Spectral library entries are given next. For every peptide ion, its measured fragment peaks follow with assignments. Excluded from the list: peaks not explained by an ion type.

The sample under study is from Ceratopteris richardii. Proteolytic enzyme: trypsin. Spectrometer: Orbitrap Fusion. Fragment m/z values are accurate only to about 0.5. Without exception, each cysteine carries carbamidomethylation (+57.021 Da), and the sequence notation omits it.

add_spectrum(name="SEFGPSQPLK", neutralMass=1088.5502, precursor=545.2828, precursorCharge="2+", Mz=[189.1, 217.1, 357.3, 358.4, 364.2, 403.2, 421.2, 422.4, 437.4, 485.3, 536.4, 652.3, 669.4, 670.4, 716.3, 726.3, 727.4, 733.3, 734.4, 873.4, 874.4, 943.4, 944.3], h=[5, 17, 13, 2, 8, 5, 11, 2, 100, 2, 35, 3, 26, 5, 2, 28, 11, 7, 3, 47, 20, 9, 3], ann=["a2", "b2", "y3", "y3 isotope", "b3", "b4-H2O", "b4", "b4 isotope", "y8^2", "y4", "parent-H2O^2", "y6-NH3", "y6", "y6 isotope", "b7-NH3", "y7", "y7 isotope", "b7", "b7 isotope", "y8", "y8 isotope", "b9", "b9 isotope"])
Chance of being right: 99%

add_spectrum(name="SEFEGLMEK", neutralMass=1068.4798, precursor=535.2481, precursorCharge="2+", Mz=[189.1, 217.1, 364.1, 493.3, 577.3, 578.3, 706.3, 707.3, 853.4, 854.4], h=[8, 21, 7, 10, 24, 8, 22, 6, 100, 37], ann=["a2", "b2", "b3", "b4", "y5", "y5 isotope", "y6", "y6 isotope", "y7", "y7 isotope"])
Chance of being right: 98%

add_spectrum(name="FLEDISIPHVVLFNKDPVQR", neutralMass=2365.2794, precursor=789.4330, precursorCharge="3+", Mz=[261.2, 499.3, 500.3, 505.3, 614.4, 618.3, 619.3, 660.0, 702.9, 775.1, 831.7, 875.2, 922.7, 931.6, 934.7, 989.3, 1053.7, 1250.7], h=[5, 15, 5, 8, 3, 11, 3, 10, 17, 60, 19, 100, 21, 20, 16, 37, 78, 4], ann=["b2", "y4", "y4 isotope", "b4", "y5", "b5", "b5 isotope", "y17^3", "y18^3", "y13^2", "y14^2", "y15^2", "y16-H2O^2", "y16^2", "b16^2", "y17^2", "y18^2", "b11"])
Chance of being right: 99%

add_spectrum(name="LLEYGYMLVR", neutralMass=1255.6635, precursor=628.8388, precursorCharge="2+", Mz=[199.2, 227.3, 274.2, 356.2, 387.4, 491.3, 515.8, 518.2, 519.3, 576.3, 619.9, 681.4, 682.5, 738.4, 901.4, 902.5, 983.5, 984.4, 1030.5, 1031.5, 1082.5], h=[14, 18, 12, 20, 12, 9, 14, 33, 29, 14, 46, 19, 6, 57, 65, 31, 14, 6, 100, 50, 11], ann=["a2", "b2", "y2", "b3", "y3", "a4", "y8^2", "y4", "b4", "b5", "parent-H2O^2", "y5", "y5 isotope", "y6", "y7", "y7 isotope", "b8", "b8 isotope", "y8", "y8 isotope", "b9"])
Chance of being right: 99%